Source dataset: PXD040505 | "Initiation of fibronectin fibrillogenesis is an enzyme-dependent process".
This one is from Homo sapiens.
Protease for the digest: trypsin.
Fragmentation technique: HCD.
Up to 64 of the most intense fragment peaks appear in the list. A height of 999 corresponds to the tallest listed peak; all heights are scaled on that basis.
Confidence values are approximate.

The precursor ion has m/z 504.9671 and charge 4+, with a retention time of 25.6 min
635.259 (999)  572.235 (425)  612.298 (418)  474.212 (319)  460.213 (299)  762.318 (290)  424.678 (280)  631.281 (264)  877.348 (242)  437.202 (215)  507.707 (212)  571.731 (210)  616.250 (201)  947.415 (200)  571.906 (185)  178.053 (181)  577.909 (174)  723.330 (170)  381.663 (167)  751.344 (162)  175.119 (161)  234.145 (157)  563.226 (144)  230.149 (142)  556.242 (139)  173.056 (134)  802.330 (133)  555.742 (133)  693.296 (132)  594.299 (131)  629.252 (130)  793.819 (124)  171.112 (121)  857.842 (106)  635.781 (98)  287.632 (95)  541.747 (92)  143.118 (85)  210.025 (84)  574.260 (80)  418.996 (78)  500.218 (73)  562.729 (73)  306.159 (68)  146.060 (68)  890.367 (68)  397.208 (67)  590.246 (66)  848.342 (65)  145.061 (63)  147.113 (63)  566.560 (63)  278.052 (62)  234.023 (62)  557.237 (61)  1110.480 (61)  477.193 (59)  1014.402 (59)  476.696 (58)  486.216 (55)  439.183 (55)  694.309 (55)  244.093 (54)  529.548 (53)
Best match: IGDQW[+31.9898]DKQHDMGHMMR
Reliability: 0.90
Elemental formula: C82H125N27O27S3
Calculated mass: 2015.8400 Da
Mass error: -0.4 ppm
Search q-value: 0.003
From protein: Fibronectin (FN1, P02751)
Protein positions: 480-495
Species: Homo sapiens
Precursor neutral mass: 2015.839 Da
Peak labels:
m/z 175.119: y1 +R
m/z 306.159: y2 +M
m/z 437.202: y3 +M
m/z 574.260: y4 +H
m/z 287.632: y4++
m/z 631.281: y5 +G
m/z 762.318: y6 +M
m/z 381.663: y6++
m/z 877.348: y7 +D
m/z 1014.402: y8 +H
m/z 507.707: y8++
m/z 571.731: y9++ +Q
m/z 635.781: y10++ +K
m/z 693.296: y11++ +D
m/z 802.330: y12++ +W[+31.9898]
m/z 577.909: y13+++ +Q
m/z 616.250: y14+++ +D
m/z 635.259: y15+++ +G
m/z 476.696: y15++++
m/z 171.112: b2 +IG
m/z 557.237: y4-NH3
m/z 562.729: y9-H2O++
m/z 563.226: y9-NH3++
m/z 793.819: y12-NH3++
m/z 857.842: y13-NH3++
m/z 143.118: a2
m/z 145.061: GD-CO internal
m/z 173.056: GD internal
m/z 244.093: DQ internal